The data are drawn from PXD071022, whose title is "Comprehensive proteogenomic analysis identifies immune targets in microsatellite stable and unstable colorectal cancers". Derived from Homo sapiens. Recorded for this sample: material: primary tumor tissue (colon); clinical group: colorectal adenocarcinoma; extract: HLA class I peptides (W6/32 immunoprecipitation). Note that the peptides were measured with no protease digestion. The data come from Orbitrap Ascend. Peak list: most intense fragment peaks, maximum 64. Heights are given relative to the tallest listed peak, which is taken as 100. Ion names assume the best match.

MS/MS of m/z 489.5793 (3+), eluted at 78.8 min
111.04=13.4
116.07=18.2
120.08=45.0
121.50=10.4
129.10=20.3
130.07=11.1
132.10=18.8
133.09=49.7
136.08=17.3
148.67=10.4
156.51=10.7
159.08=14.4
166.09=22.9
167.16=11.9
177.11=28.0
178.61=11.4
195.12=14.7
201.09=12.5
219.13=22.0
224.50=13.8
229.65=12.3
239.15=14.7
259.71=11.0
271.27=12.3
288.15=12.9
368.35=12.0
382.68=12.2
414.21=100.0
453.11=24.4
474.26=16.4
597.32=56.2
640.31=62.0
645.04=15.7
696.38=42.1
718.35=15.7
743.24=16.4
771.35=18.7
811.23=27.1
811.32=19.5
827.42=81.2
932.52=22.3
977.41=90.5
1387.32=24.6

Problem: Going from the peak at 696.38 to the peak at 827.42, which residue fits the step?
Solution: The separation is 131.04, consistent with methionine (M) at residue mass 131.04.

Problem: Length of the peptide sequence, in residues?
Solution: 11 residues in total.

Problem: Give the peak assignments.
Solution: 166.09 (y1); 597.32 (y4); 696.38 (y5); 827.42 (y6); 414.21 (b3); 640.31 (b5); 771.35 (b6); 120.08 (Imm-F)

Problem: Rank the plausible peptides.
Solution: REQPEMVFRQF
Match probability: 99%

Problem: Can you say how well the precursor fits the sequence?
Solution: The calculated value is m/z 489.5785, and the resulting error is +1.7 ppm.